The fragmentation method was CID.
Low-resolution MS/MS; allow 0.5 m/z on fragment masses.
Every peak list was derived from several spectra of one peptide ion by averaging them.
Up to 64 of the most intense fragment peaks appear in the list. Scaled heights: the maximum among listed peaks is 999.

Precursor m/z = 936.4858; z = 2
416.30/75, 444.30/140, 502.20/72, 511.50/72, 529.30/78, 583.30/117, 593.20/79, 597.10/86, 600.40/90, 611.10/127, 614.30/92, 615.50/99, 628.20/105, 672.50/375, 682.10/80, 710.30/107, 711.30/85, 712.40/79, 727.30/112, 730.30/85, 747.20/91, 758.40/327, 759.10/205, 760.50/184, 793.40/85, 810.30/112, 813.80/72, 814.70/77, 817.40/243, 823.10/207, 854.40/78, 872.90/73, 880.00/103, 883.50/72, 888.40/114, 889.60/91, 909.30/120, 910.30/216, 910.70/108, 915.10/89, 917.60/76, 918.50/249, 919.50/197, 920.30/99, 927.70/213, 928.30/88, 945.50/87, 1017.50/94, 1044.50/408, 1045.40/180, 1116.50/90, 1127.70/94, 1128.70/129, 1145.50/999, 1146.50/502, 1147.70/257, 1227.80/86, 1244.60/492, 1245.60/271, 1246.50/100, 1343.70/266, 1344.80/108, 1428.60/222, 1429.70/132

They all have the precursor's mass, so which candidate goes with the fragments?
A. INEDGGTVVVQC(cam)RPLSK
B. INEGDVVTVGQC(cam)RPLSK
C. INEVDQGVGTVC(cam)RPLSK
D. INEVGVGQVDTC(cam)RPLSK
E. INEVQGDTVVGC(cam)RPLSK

Choice B, INEGDVVTVGQC(cam)RPLSK. The matched b and y ions number 12 for A, 19 for B, 9 for C, 7 for D and 9 for E.

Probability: 99%
Peak annotations: y4 444.30, b5 529.30, y5-NH3 583.30, y5 600.40, b6-NH3 611.10, b6 628.20, y12²⁺ 672.50, b7-NH3 710.30, b7 727.30, y14²⁺ 758.40, y6 760.50, b8-H2O 810.30, y15-H2O²⁺ 813.80, y15²⁺ 823.10, y16²⁺ 880.00, y7 888.40, b9-H2O 909.30, p-H2O²⁺ 927.70, y8 945.50, y9 1044.50, y9 M+1 1045.40, y10 1145.50, y10 M+1 1146.50, y11 1244.60, y11 M+1 1245.60, y12 1343.70, y12 M+1 1344.80, b13 1428.60, b13 M+1 1429.70